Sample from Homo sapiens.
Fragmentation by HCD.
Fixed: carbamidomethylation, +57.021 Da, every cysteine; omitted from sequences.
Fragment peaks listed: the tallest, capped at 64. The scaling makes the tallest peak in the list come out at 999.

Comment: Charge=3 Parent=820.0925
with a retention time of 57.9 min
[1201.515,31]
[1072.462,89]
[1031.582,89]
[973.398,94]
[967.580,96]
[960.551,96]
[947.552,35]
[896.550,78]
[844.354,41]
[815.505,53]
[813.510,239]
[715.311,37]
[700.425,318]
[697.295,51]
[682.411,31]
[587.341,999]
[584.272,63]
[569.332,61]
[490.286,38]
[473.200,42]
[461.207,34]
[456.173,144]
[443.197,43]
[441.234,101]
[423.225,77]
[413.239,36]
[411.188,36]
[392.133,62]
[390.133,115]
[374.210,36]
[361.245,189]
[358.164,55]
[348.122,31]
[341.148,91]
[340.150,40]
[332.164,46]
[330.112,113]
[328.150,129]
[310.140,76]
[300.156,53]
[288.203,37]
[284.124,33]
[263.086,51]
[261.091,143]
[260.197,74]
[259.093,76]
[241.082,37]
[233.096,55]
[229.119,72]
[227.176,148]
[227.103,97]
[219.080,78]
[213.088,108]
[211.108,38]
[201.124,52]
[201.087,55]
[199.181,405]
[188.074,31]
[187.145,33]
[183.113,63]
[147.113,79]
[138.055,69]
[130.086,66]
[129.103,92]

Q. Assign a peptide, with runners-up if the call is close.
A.
#1 ILPDQDKMEEVEAM(+15.99)LLPETLK: strong, 90%

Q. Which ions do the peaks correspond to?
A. 147.113 = y1, 260.197 = y2, 361.245 = y3, 490.286 = y4, 587.341 = y5, 700.425 = y6, 813.510 = y7, 960.551 = y8, 1031.582 = y9, 227.176 = b2, 129.103 = y1-H2O, 130.086 = y1-NH3, 569.332 = y5-H2O, 682.411 = y6-H2O, 896.550 = y8-CH4SO, 967.580 = y9-CH4SO, 199.181 = a2, 201.087 = EA internal, 201.124 = EV-CO internal, 211.108 = EV-H2O internal, 213.088 = PD internal, 219.080 = AM(+15.99) internal, 227.103 = PE internal, 229.119 = EV internal, 233.096 = ME-CO internal, 241.082 = EE-H2O internal, 259.093 = EE internal, 261.091 = ME internal, 300.156 = VEA internal, 310.140 = PET-H2O internal, 328.150 = PET internal, 330.112 = EAM(+15.99)-H2O internal, 332.164 = AM(+15.99)L internal, 340.150 = EEV-H2O internal, 341.148 = PDQ internal, 348.122 = EAM(+15.99) internal, 358.164 = EEV internal, 374.210 = M(+15.99)LL internal, 390.133 = MEE internal, 441.234 = LPET internal, 456.173 = PDQD internal, 461.207 = EAM(+15.99)L internal, 584.272 = PDQDK internal, 715.311 = PDQDKM internal

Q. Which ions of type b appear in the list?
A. b2.